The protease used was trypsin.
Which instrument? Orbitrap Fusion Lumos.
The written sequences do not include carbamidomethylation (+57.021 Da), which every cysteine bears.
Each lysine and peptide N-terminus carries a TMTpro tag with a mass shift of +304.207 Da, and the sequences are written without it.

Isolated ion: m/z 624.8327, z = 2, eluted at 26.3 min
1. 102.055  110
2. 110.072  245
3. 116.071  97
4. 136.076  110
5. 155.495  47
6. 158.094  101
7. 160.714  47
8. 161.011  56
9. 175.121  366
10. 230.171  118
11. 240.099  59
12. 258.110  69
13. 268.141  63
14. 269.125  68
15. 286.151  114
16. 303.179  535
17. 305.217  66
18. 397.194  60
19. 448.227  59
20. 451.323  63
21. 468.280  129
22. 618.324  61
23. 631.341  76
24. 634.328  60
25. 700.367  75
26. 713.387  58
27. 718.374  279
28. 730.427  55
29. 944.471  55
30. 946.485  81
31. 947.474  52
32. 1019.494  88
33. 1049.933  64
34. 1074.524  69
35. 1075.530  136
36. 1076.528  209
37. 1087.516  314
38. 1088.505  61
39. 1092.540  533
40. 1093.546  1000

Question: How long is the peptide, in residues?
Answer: 7 amino acid residues.

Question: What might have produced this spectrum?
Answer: YYSVEQR, 95%

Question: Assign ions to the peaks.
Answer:
y1: 175.121
y2: 303.179
y5: 618.324
b1: 468.280
b2: 631.341
b3: 718.374
b5: 946.485
y1-NH3: 158.094
y2-NH3: 286.151
b3-H2O: 700.367
imm(E): 102.055
imm(Y): 136.076
whole tag: 305.217

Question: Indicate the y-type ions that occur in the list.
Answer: y1, y2 and y5.